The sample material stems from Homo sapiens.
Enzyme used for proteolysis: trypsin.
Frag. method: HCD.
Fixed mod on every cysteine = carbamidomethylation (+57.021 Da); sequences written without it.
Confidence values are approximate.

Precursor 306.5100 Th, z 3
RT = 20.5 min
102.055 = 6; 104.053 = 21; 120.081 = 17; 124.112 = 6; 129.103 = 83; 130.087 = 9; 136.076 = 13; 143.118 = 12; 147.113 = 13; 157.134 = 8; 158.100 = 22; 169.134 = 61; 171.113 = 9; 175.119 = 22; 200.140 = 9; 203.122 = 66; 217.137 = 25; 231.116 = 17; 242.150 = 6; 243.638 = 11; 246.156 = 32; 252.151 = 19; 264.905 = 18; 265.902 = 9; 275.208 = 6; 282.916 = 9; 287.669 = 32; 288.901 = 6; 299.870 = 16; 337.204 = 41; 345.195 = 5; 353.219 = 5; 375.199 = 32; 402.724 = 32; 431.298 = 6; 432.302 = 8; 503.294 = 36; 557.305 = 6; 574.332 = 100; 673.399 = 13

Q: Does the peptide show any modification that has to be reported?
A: No, there is none to report.

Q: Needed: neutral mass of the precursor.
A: First m/z − 1.00728, then × 3: 916.508 Da.

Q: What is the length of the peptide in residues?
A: 8 residues long.

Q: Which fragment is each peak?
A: 175.12 [y(1)]; 246.16 [y(2)]; 375.20 [y(3)]; 503.29 [y(4)]; 252.15 [y(4)^2]; 574.33 [y(5)]; 287.67 [y(5)^2]; 673.40 [y(6)]; 337.20 [y(6)^2]; 402.72 [y(7)^2]; 243.64 [y(4)-NH3^2]; 557.31 [y(5)-NH3]; 217.14 [a(2)]; 143.12 [int. VA-CO]; 171.11 [int. VA]; 200.14 [int. AK]; 203.12 [int. MV-CO]; 231.12 [int. MV]; 102.06 [imm E]; 104.05 [imm M]

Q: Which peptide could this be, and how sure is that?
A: LMVAKEAR
Est. probability: 0.90
Next best: n/a

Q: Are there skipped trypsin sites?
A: 1 skipped, after K5.